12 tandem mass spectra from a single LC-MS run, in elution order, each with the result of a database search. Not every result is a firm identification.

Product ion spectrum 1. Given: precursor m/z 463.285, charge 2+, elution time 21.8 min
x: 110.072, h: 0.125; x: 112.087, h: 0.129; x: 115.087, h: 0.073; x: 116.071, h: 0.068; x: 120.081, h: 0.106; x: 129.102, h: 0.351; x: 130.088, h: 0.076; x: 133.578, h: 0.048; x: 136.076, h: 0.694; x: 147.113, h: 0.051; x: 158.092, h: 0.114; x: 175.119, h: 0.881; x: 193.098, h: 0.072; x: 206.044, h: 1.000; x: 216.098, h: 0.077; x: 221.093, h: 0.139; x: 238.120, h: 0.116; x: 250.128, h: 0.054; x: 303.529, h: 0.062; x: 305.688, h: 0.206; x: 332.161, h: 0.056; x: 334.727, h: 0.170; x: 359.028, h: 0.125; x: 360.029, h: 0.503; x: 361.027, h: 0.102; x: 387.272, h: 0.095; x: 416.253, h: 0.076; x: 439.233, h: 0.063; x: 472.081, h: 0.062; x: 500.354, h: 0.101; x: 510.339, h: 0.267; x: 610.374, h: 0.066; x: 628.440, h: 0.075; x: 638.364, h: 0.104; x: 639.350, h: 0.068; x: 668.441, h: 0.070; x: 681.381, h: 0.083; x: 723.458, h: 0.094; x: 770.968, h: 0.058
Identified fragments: 175.119 [y1 +R], 439.233 [b3 +KFY], 638.364 [b5 +KA], 158.092 [y1-NH3], 610.374 [a5], 112.087 [immonium R-NH3], 120.081 [immonium F], 136.076 [immonium Y]
Plausible peptides:
#1 KFYKALR, 0.30

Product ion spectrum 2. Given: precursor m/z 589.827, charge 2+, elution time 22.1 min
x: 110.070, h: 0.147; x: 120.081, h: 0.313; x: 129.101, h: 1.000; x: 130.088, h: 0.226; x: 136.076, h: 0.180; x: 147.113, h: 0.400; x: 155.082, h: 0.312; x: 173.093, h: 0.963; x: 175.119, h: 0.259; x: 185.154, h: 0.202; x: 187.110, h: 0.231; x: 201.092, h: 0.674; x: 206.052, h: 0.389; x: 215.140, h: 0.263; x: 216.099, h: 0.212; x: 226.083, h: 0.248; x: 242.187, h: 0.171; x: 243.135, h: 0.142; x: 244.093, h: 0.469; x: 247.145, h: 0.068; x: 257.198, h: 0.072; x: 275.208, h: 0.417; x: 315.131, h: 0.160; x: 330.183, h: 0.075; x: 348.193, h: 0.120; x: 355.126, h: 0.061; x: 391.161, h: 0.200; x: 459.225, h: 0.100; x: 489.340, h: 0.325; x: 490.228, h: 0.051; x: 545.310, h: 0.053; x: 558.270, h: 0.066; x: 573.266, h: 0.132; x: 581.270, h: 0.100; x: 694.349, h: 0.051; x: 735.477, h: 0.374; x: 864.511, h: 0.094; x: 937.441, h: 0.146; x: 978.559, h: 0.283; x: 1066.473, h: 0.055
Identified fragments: nothing assigned
Plausible peptides: unidentified

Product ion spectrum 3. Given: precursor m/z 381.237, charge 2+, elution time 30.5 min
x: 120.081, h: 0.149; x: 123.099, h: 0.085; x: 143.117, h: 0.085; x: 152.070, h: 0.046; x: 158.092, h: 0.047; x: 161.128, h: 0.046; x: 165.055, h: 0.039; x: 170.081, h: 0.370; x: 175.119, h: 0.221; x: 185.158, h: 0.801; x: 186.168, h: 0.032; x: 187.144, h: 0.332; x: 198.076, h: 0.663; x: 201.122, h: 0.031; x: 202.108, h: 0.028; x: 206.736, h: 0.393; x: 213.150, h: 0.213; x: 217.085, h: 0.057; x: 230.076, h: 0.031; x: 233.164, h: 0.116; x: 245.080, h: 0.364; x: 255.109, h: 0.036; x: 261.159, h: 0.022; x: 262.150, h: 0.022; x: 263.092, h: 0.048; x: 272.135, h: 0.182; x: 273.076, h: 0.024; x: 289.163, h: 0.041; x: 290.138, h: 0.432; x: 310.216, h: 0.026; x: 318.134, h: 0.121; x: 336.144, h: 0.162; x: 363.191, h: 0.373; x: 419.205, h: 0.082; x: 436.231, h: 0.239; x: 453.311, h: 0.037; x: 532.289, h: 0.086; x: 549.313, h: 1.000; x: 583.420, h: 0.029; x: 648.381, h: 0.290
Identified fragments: 175.119 [y1 +R], 289.163 [y3 +GG], 648.381 [y6 +FVI], 261.159 [b2 +IF], 158.092 [y1-NH3], 272.135 [y3-NH3], 233.164 [a2], 120.081 [immonium F]
Plausible peptides:
#1 IFVIGGR, 0.25

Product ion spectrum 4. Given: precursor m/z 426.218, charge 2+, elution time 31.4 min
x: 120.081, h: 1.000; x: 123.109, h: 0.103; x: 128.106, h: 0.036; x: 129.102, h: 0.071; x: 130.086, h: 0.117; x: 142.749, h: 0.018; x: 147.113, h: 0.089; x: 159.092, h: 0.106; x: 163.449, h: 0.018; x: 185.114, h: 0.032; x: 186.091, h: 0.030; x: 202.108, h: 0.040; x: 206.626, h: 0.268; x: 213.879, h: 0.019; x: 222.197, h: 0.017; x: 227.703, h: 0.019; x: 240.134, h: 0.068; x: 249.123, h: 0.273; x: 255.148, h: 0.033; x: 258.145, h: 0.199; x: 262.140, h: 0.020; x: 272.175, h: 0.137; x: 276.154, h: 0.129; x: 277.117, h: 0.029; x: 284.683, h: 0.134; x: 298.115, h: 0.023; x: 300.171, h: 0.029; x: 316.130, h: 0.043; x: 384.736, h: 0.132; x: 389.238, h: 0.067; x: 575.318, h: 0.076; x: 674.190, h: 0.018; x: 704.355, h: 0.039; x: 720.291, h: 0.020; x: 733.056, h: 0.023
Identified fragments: nothing assigned
Plausible peptides: no peptide assigned

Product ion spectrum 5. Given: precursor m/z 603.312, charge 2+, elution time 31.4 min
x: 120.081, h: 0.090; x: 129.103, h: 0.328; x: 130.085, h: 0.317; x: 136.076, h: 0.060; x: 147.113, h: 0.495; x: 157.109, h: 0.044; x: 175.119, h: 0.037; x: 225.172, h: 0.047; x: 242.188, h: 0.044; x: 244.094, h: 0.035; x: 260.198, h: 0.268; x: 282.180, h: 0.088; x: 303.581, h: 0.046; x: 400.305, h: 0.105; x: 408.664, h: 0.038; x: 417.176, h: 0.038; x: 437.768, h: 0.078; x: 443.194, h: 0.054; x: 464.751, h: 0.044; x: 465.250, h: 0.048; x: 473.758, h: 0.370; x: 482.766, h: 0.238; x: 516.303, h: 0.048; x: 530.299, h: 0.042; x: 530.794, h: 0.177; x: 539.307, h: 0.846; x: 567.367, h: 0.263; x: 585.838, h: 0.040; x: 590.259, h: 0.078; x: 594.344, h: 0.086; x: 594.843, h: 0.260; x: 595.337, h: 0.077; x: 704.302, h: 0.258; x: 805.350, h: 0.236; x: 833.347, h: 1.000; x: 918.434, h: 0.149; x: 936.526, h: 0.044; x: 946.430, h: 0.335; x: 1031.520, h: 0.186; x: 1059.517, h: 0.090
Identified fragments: nothing assigned
Plausible peptides: unassigned

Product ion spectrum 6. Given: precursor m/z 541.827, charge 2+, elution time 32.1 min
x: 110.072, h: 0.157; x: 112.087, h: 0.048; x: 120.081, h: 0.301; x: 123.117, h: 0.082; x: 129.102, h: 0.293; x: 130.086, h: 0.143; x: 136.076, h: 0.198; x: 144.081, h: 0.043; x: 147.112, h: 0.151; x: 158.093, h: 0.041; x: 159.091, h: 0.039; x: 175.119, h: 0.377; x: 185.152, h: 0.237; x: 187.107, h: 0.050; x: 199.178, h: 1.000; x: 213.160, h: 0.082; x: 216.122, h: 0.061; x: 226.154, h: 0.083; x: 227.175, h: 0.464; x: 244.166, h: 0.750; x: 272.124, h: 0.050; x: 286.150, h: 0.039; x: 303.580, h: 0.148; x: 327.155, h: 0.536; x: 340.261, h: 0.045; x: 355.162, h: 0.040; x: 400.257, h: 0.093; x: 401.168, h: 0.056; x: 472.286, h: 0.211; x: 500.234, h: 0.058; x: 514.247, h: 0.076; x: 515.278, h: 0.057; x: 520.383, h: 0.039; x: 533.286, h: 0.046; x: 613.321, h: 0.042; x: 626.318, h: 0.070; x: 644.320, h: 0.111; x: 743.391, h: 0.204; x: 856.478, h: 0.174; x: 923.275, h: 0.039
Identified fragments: nothing assigned
Plausible peptides: not identified

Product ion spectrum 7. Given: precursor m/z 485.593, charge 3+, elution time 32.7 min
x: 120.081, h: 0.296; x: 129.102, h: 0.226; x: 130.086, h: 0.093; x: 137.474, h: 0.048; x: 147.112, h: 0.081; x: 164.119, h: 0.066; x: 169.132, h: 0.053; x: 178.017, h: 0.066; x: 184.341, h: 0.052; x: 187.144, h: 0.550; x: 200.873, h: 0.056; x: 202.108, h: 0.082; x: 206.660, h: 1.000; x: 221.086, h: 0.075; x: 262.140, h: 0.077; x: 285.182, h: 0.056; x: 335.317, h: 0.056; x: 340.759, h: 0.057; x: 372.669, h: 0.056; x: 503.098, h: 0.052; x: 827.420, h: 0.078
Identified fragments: nothing assigned
Plausible peptides: no confident match

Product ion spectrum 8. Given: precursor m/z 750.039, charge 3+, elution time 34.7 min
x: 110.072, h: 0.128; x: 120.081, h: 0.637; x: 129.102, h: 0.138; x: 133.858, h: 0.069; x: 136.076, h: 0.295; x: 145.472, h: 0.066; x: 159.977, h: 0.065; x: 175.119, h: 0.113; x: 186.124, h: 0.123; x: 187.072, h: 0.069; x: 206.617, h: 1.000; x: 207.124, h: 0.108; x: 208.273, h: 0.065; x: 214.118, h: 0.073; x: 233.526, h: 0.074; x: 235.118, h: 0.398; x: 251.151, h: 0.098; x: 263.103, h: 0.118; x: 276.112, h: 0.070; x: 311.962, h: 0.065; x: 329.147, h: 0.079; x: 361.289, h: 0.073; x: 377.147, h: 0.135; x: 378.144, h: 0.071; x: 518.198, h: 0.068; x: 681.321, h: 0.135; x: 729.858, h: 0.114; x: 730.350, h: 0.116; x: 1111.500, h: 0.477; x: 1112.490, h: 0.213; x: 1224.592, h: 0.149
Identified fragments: nothing assigned
Plausible peptides: none found

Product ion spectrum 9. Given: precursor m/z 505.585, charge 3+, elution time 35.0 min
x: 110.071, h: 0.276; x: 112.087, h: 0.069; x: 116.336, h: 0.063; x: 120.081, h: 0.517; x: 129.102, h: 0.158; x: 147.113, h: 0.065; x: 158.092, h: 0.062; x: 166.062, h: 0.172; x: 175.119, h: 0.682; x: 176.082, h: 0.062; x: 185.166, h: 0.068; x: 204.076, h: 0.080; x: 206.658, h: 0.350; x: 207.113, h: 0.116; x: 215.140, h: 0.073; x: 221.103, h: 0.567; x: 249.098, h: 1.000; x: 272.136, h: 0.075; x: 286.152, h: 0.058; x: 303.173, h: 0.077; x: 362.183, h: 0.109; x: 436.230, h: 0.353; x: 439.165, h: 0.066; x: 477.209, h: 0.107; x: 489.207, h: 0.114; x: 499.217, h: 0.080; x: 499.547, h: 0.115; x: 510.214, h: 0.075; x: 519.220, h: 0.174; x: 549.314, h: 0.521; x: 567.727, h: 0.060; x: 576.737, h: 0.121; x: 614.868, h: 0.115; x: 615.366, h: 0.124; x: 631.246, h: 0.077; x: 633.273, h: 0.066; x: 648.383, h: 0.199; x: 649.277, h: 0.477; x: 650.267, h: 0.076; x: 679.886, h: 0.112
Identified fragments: nothing assigned
Plausible peptides: none found

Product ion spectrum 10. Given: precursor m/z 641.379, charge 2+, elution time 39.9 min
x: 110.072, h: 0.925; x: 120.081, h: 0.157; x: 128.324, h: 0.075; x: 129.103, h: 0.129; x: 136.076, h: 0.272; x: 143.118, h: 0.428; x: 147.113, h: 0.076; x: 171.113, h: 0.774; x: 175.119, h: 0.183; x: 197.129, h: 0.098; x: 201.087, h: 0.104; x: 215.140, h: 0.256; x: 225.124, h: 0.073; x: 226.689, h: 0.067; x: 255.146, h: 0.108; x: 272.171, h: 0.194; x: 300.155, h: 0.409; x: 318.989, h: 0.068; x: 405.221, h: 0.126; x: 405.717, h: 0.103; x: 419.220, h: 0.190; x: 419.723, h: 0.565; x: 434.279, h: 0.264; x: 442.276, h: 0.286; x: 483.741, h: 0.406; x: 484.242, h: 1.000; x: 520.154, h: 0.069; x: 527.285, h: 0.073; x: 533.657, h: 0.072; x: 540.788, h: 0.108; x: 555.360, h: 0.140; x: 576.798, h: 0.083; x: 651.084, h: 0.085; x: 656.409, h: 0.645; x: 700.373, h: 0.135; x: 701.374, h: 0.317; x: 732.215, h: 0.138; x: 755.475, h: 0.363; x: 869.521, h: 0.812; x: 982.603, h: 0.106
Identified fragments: 147.113 [y1 +K], 755.475 [y7], 869.521 [y8 +N], 982.603 [y9 +I], 171.113 [b2 +LG], 300.155 [b3 +E], 527.285 [b5 +IN], 129.103 [y1-H2O], 143.118 [a2]
Plausible peptides:
#1 LGEINLPNGKVK, 0.80

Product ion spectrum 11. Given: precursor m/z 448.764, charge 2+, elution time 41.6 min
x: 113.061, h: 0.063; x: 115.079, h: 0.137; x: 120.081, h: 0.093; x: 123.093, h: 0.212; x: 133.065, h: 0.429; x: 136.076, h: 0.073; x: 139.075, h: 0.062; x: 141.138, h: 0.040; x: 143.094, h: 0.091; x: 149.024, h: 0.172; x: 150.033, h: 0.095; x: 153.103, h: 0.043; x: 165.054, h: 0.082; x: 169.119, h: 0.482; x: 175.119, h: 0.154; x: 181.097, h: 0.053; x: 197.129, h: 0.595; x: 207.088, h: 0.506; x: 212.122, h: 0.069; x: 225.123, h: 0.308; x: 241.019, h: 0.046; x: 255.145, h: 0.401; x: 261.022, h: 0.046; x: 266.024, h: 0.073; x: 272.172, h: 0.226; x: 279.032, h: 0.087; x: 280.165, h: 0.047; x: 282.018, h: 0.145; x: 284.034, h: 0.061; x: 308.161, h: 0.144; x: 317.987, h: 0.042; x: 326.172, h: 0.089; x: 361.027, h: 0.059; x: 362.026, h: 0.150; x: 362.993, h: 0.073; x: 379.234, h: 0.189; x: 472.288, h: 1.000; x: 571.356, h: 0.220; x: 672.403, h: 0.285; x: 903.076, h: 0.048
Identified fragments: nothing assigned
Plausible peptides: no reliable match

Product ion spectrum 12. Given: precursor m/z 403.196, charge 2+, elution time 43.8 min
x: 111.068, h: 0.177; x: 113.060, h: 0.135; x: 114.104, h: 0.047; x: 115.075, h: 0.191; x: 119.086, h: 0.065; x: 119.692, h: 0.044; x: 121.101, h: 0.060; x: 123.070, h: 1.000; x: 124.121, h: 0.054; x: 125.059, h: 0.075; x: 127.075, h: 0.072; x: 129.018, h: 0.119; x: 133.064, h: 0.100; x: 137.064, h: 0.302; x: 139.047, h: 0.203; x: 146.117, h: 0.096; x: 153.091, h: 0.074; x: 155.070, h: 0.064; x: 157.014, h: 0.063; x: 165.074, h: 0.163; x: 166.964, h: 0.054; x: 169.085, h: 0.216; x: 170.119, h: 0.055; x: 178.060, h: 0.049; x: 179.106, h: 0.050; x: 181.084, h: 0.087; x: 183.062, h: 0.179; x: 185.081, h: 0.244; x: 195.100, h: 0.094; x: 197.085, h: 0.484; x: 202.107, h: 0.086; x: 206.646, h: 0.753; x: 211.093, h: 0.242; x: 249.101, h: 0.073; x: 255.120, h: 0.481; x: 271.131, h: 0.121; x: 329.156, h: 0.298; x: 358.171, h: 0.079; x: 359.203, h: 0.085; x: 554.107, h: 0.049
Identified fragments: nothing assigned
Plausible peptides: unidentified

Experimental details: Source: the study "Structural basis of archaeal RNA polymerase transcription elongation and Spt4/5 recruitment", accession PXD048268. The sample material stems from Pyrococcus furiosus. Structure-function study of archaeal RNA polymerase and Spt4/5 in Pyrococcus furiosus. Affinity purification-mass spectrometry compared His-tagged RNA polymerase (rpoD-tagged strain) pulldowns with a His-tag-only control strain to identify interacting proteins, four replicates each. Sample conditions: material: His-tag affinity eluate from cell lysate; genotype: His-tagged rpoD (RNA polymerase subunit D); treatment: pulldown bait: His-tagged RNA polymerase; time: 12 hours growth; medium: half-strength SME with yeast extract, peptone, pyruvate; setting: 95 °C, anaerobic. Cleaved with trypsin. For these measurements the instrument was Q Exactive HF.